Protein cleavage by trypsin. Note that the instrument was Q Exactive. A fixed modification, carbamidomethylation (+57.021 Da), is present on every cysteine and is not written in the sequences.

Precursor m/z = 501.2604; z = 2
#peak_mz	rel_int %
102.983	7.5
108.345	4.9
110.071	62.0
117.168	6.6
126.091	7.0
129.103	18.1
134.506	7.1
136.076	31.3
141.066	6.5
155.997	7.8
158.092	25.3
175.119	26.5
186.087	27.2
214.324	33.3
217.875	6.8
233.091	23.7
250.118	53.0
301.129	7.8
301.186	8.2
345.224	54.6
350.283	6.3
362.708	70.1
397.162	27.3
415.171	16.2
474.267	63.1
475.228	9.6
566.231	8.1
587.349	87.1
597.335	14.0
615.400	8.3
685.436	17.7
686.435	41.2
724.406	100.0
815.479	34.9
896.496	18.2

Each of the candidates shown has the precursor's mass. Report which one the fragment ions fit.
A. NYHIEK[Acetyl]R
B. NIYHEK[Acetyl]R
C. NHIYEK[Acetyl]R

A (NYHIEK[Acetyl]R).

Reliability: very strong
Fragment assignments:
| m/z | ion |
|---|---|
| 175.119 | y1 |
| 345.224 | y2 |
| 474.267 | y3 |
| 587.349 | y4 |
| 724.406 | y5 |
| 362.708 | y5^2+ |
| 415.171 | b3 |
| 158.092 | y1-NH3 |
| 397.162 | b3-H2O |
| 250.118 | a2 |
| 301.129 | int(YH) |
| 110.071 | immonium H |
| 126.091 | immonium K(ac)-NH3 |
| 136.076 | immonium Y |